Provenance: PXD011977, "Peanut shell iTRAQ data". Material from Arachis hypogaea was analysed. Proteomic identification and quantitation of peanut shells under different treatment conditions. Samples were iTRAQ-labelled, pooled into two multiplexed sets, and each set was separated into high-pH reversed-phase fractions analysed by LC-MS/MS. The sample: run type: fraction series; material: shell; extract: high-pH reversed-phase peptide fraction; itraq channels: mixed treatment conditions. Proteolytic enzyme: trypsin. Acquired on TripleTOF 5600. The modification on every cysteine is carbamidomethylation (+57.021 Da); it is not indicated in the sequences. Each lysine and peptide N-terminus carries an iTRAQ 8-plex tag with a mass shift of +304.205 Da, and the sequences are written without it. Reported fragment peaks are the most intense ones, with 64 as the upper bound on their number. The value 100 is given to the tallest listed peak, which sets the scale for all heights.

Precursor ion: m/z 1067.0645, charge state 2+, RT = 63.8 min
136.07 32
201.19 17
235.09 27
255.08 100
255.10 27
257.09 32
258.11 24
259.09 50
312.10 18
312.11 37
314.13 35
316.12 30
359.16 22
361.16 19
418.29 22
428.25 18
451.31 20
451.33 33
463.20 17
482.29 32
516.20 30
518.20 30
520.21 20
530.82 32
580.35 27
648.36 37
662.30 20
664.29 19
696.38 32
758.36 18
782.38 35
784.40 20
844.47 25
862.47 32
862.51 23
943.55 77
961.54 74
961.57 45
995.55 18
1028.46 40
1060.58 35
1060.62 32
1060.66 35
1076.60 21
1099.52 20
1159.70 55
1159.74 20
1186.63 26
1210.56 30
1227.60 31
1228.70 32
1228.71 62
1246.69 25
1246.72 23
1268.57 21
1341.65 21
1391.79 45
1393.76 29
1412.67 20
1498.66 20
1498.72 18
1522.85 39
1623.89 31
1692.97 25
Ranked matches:
1. LDDITVVVSYITSSTSE [secure]
Calculated mass: 2132.1043 Da
Mass error: +4.7 ppm
Share of listed intensity explained: 32%
Precursor neutral mass: 2132.114 Da
Stretches of unproven order: I4-T5, Y10-I11, S13-T15, S16-E17
Assignments:
b6-H2O 943.55
b6 961.54
b9-H2O 1228.71
b8 1159.70
b10-H2O 1391.79
b11 1522.85
b3 648.36
b5 862.47
b7 1060.62
Y immonium 136.07
b12 1623.89
y2 235.09
b5-H2O 844.47
b13-H2O 1692.97
b9 1246.72
b1 418.29